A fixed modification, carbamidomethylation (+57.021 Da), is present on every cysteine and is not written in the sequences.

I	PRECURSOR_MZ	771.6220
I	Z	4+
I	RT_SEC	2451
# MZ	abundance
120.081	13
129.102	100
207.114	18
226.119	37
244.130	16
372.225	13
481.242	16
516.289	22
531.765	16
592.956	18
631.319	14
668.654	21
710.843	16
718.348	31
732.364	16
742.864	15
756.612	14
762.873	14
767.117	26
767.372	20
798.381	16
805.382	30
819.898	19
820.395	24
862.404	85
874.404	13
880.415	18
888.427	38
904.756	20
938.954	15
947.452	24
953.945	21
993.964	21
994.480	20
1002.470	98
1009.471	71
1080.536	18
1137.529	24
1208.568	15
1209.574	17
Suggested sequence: DKKSFSANTTPMHSTNKAQFGSSDNVRQ
Confidence in the match: firm
Modifications: none
Elemental formula: C128H203N41O46S
Precursor error: +2.0 ppm
Intensity explained: 77%
Bond coverage: 16 of 27
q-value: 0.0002
From protein: Golgi-specific brefeldin A-resistance guanine nucleotide exchange factor 1 (LOC113503891, A0A7E5WNB1)
Taxon: Trichoplusia ni
Neutral mass: 3082.459 Da
Order taken from the database: S4-T10, S14-N16, N25-Q28
Fragment assignments:
y_4	516.289
y_5	631.319
y_6	718.348
y_7	805.382
y_8	862.404
y_9	1009.471
y_10	1137.529
y_11	1208.568
y_15^2	819.898
y_16^2	888.427
y_17^2	953.945
y_18^2	1002.470
y_18^3	668.654
y_25^3	904.756
y_26^3	947.452
y_26^4	710.843
y_27^4	742.864
b_2	244.130
b_3	372.225
b_10	1080.536
b_16^2	874.404
y_18-NH3^2	993.964
b_2-H2O	226.119
b_9-H2O^2	481.242
b_10-H2O^2	531.765
p-H2O^4	767.117
p-NH3^4	767.372
Imm-F	120.081
y_15^2 isotope	820.395
y_11 isotope	1209.574

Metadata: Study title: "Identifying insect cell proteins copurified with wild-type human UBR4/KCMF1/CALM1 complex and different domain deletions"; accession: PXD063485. Organism of origin: Trichoplusia ni. Sample conditions: strain: High Five cells; material: purified recombinant human UBR4/KCMF1/CALM1 complex with copurified insect proteins; extract: HisTrap affinity and size-exclusion purification. The protease here was Asp-N. Fragment spectra were generated by HCD and measured on Orbitrap Exploris 480.